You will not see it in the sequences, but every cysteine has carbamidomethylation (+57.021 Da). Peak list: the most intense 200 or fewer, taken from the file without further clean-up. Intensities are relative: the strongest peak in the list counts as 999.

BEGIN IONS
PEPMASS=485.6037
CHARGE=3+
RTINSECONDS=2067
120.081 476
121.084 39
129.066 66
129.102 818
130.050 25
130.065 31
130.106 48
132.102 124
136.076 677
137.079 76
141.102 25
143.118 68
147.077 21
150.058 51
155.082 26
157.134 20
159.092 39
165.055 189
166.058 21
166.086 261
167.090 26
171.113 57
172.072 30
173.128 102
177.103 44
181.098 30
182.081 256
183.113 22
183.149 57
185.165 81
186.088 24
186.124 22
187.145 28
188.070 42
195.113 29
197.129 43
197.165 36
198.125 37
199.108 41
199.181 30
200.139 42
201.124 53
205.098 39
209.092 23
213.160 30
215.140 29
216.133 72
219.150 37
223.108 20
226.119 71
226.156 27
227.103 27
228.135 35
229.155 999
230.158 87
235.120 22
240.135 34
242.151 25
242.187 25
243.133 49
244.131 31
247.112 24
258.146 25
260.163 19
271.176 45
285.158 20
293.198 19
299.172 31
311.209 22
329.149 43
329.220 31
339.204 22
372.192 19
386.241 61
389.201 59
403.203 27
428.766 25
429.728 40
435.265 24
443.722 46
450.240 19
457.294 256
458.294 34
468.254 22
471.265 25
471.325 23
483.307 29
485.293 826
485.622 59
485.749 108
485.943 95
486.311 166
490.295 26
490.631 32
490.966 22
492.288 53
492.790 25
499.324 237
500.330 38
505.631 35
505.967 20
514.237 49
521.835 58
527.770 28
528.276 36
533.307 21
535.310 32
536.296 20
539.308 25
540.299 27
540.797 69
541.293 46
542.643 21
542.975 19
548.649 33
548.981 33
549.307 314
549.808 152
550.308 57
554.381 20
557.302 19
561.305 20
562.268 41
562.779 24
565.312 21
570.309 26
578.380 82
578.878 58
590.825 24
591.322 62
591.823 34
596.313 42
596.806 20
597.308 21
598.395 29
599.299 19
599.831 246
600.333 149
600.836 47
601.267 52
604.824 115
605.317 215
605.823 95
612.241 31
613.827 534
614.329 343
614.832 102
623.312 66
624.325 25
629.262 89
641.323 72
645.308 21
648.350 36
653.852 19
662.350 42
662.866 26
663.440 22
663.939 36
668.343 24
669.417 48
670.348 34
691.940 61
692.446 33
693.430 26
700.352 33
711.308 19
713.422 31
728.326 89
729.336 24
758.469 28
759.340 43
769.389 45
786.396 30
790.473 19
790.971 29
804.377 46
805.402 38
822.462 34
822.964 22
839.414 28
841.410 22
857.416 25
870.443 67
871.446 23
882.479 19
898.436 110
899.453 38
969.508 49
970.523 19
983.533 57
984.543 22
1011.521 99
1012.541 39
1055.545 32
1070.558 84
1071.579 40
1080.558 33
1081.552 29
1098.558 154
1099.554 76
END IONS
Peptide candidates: {"KSLGLVDRNNEPL": "99%"}
Mods: none
Calculated monoisotopic mass: 1453.7889 Da
Explained intensity: 28%
Protein: ATP-dependent RNA helicase DHX30 (DHX30, Q7L2E3)
Position in protein: 313-325
Species: Homo sapiens
Precursor neutral mass: 1453.789 Da
Assigned peaks: 132.102 = y1 | 229.155 = y2 | 857.416 = y7 | 216.133 = b2 | 329.220 = b3 | 386.241 = b4 | 499.324 = b5 | 598.395 = b6 | 713.422 = b7 | 435.265 = b8²⁺ | 492.288 = b9²⁺ | 549.307 = b10²⁺ | 613.827 = b11²⁺ | 662.350 = b12²⁺ | 198.125 = b2-H2O | 199.108 = b2-NH3 | 311.209 = b3-H2O | 540.299 = b10-H2O²⁺ | 540.797 = b10-NH3²⁺ | 604.824 = b11-H2O²⁺ | 605.317 = b11-NH3²⁺ | 240.135 = int SLG-H2O | 258.146 = int SLG | 514.237 = int RNNE | 230.158 = y2 isotope | 492.790 = b9²⁺ isotope | 500.330 = b5 isotope | 549.808 = b10²⁺ isotope | 550.308 = b10²⁺ 2nd isotope | 605.823 = b11-NH3²⁺ isotope | 614.329 = b11²⁺ isotope | 614.832 = b11²⁺ 2nd isotope

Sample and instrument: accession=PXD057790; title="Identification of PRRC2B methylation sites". This sample is of Homo sapiens origin. Enzyme: chymotrypsin. Spectra were acquired by HCD fragmentation; the instrument was Q Exactive.